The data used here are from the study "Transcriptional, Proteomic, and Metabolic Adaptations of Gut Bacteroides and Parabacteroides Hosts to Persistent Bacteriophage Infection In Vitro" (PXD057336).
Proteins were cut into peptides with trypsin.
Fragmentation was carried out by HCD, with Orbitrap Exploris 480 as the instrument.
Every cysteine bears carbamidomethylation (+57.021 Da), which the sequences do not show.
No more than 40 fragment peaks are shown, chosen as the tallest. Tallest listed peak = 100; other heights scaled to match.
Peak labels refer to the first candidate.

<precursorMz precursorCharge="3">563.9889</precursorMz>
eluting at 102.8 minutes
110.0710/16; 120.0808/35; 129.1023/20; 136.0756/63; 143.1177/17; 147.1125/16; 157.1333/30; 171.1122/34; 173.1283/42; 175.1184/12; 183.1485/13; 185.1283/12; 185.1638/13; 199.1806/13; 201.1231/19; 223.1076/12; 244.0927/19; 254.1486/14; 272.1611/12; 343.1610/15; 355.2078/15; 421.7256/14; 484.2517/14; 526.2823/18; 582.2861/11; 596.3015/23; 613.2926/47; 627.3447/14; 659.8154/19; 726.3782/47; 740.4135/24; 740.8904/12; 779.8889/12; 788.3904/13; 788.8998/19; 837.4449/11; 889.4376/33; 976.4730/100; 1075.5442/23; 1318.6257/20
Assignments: 175.12 -> y1; 627.34 -> y5; 837.44 -> b9
Peptide: AAALQPGEVLLLEN[Ammonia-loss]LR, probability 35%
Observed mass: 1688.945 Da